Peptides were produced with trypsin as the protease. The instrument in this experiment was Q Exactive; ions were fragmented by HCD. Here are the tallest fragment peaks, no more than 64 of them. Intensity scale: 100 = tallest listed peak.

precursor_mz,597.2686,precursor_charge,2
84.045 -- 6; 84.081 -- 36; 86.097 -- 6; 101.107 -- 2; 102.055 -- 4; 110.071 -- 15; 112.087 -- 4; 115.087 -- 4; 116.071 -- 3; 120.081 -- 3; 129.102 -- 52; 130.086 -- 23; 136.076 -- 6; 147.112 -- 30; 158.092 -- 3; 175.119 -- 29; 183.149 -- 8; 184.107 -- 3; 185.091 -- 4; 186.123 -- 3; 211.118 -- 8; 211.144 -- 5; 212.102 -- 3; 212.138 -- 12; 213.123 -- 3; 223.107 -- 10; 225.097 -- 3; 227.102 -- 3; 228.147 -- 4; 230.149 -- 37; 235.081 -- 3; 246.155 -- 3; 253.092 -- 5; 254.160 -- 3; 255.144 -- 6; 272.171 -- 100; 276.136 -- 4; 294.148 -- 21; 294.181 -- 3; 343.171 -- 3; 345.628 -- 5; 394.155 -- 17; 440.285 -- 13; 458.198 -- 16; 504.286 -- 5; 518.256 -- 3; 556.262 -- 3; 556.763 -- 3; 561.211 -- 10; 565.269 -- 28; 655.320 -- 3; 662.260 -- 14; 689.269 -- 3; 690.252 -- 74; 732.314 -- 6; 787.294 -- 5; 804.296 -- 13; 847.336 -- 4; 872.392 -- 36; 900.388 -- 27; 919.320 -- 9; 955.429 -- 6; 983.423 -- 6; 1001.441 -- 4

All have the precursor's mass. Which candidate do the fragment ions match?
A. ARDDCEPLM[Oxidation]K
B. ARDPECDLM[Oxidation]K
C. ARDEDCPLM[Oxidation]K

A, i.e. ARDDCEPLM[Oxidation]K. b and y ions with a match: 12 for A, 7 for B and 10 for C.

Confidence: 99%
Peak labels: [(147.11, "y1"), (294.15, "y2"), (504.29, "y4"), (228.15, "b2"), (343.17, "b3"), (458.20, "b4"), (561.21, "b5"), (690.25, "b6"), (345.63, "b6²⁺"), (787.29, "b7"), (394.16, "b7²⁺"), (900.39, "b8"), (129.10, "y1-H2O"), (130.09, "y1-NH3"), (230.15, "y2-CH4SO"), (276.14, "y2-H2O"), (440.29, "y4-CH4SO"), (211.12, "b2-NH3"), (983.42, "b9-CH4SO"), (662.26, "a6"), (872.39, "a8"), (565.27, "prec-CH4SO²⁺"), (84.05, "imm. E-H2O"), (84.08, "imm. K-NH3"), (86.10, "imm. L/I"), (101.11, "imm. K"), (102.06, "imm. E"), (112.09, "imm. R-NH3")]